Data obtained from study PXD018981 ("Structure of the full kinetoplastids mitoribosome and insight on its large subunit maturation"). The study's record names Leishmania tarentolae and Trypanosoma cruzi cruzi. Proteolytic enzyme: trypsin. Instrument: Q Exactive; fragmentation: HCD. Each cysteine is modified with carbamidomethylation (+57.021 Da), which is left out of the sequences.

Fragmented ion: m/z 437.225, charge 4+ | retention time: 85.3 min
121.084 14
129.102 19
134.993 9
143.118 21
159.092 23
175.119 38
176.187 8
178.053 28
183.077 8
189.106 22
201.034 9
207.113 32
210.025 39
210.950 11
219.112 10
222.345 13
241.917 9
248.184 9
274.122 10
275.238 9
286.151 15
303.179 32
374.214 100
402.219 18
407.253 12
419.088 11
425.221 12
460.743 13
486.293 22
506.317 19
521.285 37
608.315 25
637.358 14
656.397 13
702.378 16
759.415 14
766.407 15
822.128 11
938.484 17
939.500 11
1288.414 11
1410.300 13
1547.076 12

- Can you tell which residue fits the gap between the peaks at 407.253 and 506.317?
  With a residue mass of 99.068, valine (V) matches the gap of 99.064.

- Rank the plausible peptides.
  LRHVMETAAESFAQR
Estimated probability: 0.99
Other contenders: nothing close

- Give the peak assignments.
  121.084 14 unassigned
129.102 19 unassigned
134.993 9 unassigned
143.118 21 unassigned
159.092 23 unassigned
175.119 38 y1
176.187 8 unassigned
178.053 28 unassigned
183.077 8 unassigned
189.106 22 unassigned
201.034 9 unassigned
207.113 32 unassigned
210.025 39 unassigned
210.950 11 unassigned
219.112 10 int(FA)
222.345 13 unassigned
241.917 9 unassigned
248.184 9 unassigned
274.122 10 unassigned
275.238 9 unassigned
286.151 15 y2-NH3
303.179 32 y2
374.214 100 y3
402.219 18 unassigned
407.253 12 b3
419.088 11 unassigned
425.221 12 b7-H2O(2+)
460.743 13 b8-H2O(2+)
486.293 22 unassigned
506.317 19 b4
521.285 37 y4
608.315 25 y5
637.358 14 b5
656.397 13 unassigned
702.378 16 unassigned
759.415 14 unassigned
766.407 15 b6
822.128 11 unassigned
938.484 17 b8
939.500 11 unassigned
1288.414 11 unassigned
1410.300 13 unassigned
1547.076 12 unassigned

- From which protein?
  Dnaj-like protein (LtaPh_3011400, A0A640KMY6, Leishmania tarentolae), residues 289 to 303.

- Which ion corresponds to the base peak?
  Identity of m/z 374.214: y3 - the last 3 residues (AQR), charge 1+.

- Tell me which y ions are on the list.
  y1, y2, y3, y4 and y5.